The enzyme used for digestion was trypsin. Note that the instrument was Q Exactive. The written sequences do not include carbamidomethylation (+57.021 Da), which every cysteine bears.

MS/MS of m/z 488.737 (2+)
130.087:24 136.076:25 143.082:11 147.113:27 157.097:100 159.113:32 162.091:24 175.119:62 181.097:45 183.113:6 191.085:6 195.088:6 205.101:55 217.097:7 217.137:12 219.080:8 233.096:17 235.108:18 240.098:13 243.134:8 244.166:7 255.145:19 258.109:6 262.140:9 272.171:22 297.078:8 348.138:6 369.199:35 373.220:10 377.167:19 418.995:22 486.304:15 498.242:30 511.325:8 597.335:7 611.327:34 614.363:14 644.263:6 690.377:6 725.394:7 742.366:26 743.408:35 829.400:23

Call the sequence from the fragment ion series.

In neutral form, the 2+ precursor at m/z 488.737 has a mass of 975.459 Da.

y series, read from the C-terminus, starting from water plus a proton (19.018):
y1 175.119: +156.101 = R
y3 369.199: +194.080 = perhaps G + H (order unknown)
y4 498.242: +129.043 = E
y5 611.327: +113.085 = L/I
y6 742.366: +131.039 = M
y7 829.400: +87.034 = S
Delta (MH+ - last y): 147.07 = F

Combined: FSMLE[gap 194.080]R. These steps give only the mass of each gap. L = Leu or Ile.

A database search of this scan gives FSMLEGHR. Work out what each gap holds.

The gap of 194.080 is GH, calculated 194.080.
Total: 975.460 Da calculated, 975.459 Da from the precursor.

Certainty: 99%
Annotation: y1 = 175.119, y3 = 369.199, y5 = 611.327, y4 = 498.242, y6 = 742.366, y7 = 829.400, b2 = 235.108, b2-H2O = 217.097, b3-H2O = 348.138